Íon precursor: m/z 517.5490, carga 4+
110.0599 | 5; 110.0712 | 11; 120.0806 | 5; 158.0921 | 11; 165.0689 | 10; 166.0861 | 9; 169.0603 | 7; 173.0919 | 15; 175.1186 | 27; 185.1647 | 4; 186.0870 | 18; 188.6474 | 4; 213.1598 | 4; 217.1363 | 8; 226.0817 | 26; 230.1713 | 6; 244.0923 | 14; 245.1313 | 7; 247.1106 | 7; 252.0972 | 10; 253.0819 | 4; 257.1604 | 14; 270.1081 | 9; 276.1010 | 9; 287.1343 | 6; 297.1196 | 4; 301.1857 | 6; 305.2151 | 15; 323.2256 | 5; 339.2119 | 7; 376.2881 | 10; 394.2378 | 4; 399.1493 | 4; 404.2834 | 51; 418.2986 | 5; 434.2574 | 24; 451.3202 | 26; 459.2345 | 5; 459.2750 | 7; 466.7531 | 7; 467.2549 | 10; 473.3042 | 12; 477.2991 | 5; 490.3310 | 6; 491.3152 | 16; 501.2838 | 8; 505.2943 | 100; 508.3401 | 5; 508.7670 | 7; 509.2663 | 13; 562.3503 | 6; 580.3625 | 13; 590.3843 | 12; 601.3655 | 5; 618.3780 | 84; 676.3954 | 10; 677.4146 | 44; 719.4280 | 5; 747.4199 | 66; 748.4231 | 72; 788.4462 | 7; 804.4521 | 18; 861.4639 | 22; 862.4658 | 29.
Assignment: (tmtpro)-VSQGQLVVM(ox)QPEK(tmtpro)
How sure: firm
Mods: a TMTpro tag on the N-terminus, oxidation on M9 and a TMTpro tag on K13
Calculated monoisotopic mass: 2066.1691 Da
Precursor mass error: -1.1 ppm
Bonds covered: 7 of 12
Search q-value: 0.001
Organism: Homo sapiens
Order not shown by the fragments: Q3-G4, L6-Q10
What each peak is: tag ion (305.2151), y3^2 (339.2119), a1 (376.2881), y4-H2O^2 (394.2378), b1 (404.2834), y1 (451.3202), b2-H2O (473.3042), b2 (491.3152), y2-H2O (562.3503), y2 (580.3625), b3-H2O (601.3655), b4 (676.3954), y3 (677.4146), y4-NH3 (788.4462), b5 (804.4521)

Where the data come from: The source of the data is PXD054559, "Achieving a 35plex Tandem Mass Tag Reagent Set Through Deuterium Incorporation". The sample under study is from Homo sapiens. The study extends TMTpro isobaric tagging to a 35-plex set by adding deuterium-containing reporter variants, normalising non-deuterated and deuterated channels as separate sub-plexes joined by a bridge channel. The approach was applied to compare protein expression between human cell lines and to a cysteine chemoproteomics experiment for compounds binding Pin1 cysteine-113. The sample: material: cells. The proteins underwent trypsin digestion. Acquired with HCD fragmentation.